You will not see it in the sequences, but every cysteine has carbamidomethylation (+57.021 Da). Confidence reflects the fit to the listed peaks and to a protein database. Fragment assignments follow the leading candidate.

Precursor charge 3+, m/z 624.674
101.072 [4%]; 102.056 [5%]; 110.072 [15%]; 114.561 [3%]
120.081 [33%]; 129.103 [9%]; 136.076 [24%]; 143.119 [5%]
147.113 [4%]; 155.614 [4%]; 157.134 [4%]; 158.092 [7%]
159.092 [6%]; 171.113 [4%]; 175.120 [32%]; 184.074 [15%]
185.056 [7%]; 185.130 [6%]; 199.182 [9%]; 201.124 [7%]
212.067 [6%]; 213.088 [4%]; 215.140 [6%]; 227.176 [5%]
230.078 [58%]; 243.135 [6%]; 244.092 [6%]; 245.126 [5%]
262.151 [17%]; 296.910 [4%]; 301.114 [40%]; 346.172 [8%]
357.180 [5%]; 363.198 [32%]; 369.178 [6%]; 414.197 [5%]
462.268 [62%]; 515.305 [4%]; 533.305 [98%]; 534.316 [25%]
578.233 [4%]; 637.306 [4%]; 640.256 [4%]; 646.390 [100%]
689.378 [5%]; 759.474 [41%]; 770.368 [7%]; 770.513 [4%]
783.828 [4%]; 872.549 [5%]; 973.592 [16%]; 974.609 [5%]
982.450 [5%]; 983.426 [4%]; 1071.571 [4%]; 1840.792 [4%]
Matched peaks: y1+ 175.12 | y2+ 262.15 | y3+ 363.20 | y4+ 462.27 | y5+ 533.31 | y6+ 646.39 | y7+ 759.47 | y8+ 872.55 | y9+ 973.59 | b2+ 230.08 | b3+ 301.11 | b4+ 414.20 | b7+ 770.37 | y1-NH3+ 158.09 | y2-NH3+ 245.13 | y3-NH3+ 346.17 | b2-H2O+ 212.07 | b6-NH3+ 640.26 | b9-H2O+ 982.45 | b9-NH3+ 983.43 | internal AV-CO 143.12 | internal AL-CO 157.13 | internal AV 171.11 | internal AL 185.13 | internal LI-CO 199.18 | internal VT 201.12 | internal TL 215.14 | internal LI 227.18 | internal LE 243.14 | internal EN 244.09 | internal LEN 357.18 | imm. E 102.06
Top hit: DNALENLETLILAVTSR [0.99]
Modifications: none; Molecular formula: C80H138N22O29; Matched intensity: 76%; From protein: High-temperature-induced dauer-formation protein (NCU06676, V5IPC5); Position in protein: 57-73; Species: Neurospora crassa

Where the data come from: The sample under study is from Neurospora crassa. Sample details: strain: FGSC 2489; genotype: wild type; medium: Vogel's salts, pre-grown on 2% sucrose; treatment: D-xylose; dose: 2 mM; time: 2 minute. The protease here was trypsin. Spectrometer: Q Exactive.